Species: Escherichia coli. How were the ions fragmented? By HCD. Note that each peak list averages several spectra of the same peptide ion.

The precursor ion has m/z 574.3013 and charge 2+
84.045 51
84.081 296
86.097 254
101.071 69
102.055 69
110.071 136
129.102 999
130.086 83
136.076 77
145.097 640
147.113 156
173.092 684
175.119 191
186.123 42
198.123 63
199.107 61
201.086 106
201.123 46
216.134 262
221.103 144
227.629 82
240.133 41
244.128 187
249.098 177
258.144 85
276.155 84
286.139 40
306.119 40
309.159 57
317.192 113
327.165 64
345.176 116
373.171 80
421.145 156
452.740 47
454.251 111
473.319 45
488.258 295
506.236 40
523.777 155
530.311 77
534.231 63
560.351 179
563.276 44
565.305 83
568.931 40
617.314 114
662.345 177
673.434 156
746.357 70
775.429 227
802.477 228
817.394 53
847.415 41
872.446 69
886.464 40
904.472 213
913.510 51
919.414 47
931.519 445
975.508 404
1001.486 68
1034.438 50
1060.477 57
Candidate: TAAELTREEK
Certainty: 0.99
Modified residues: none
Elemental formula: C47H82N14O19
Calculated mass: 1146.5881 Da
Share of listed intensity explained: 62%
Bonds covered: 7 of 9
Stretches of unproven order: T6-E8
Fragment annotation:
| m/z | ion |
|---|---|
| 84.045 | E-H2O immonium |
| 84.081 | K-NH3 immonium |
| 86.097 | L/I immonium |
| 102.055 | E immonium |
| 129.102 | y1-H2O |
| 130.086 | y1-NH3 |
| 145.097 | a2 |
| 147.113 | y1 |
| 173.092 | b2 |
| 201.086 | internal-AE |
| 216.134 | a3 |
| 244.128 | b3 |
| 258.144 | y2-H2O |
| 276.155 | y2 |
| 345.176 | a4 |
| 373.171 | b4 |
| 452.740 | y7^2 |
| 488.258 | y8^2 |
| 523.777 | y9^2 |
| 662.345 | y5 |
| 775.429 | y6 |
| 872.446 | b8 |
| 886.464 | y7-H2O |
| 904.472 | y7 |
| 975.508 | y8 |
| 1001.486 | b9 |